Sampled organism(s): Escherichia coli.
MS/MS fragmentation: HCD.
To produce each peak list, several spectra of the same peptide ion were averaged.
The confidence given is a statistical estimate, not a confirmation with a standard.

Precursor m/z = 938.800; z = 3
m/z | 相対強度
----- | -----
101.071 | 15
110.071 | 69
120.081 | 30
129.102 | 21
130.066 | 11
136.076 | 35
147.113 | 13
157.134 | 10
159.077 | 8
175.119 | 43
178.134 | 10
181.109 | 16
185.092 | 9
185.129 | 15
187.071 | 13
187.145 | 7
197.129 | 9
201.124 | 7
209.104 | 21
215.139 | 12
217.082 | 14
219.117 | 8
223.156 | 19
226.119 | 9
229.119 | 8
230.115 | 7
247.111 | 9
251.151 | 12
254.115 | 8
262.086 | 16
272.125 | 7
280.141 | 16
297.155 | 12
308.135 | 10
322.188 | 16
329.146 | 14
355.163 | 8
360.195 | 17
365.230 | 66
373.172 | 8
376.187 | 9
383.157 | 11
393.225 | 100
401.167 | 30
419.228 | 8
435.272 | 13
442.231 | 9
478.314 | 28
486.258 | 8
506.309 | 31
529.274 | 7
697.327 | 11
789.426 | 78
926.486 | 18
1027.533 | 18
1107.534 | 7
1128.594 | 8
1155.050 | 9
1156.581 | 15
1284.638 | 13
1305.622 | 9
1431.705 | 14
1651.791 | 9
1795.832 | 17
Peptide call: IAAHIPSSEIGSGYFQETHPQELFR (confidence 99%)
PTMs: none | Molecular formula: C127H188N34O39 | Intensity explained: 73% | Bond coverage: 14 of 24 | Protein match: Pyruvate dehydrogenase [ubiquinone] (poxB, P07003) | Residues: 98-122
Assignments: 101.071 -> Imm-Q, 110.071 -> Imm-H, 120.081 -> Imm-F, 136.076 -> Imm-Y, 157.134 -> a2, 175.119 -> y1, 181.109 -> int AH-CO, 185.092 -> int PS, 185.129 -> b2, 209.104 -> int AH, 217.082 -> int SE, 223.156 -> int HI-CO, 226.119 -> int PQ, 251.151 -> int HI, 254.115 -> int PSS-H2O, 272.125 -> int PSS, 280.141 -> int AAH, 322.188 -> y2, 355.163 -> int PQE, 365.230 -> a4, 393.225 -> b4, 401.167 -> int PSSE, 435.272 -> y3, 478.314 -> a5, 506.309 -> b5, 789.426 -> y6, 926.486 -> y7, 1027.533 -> y8, 1155.050 -> y20++, 1156.581 -> y9, 1284.638 -> y10, 1431.705 -> y11, 1651.791 -> y13, 1795.832 -> y15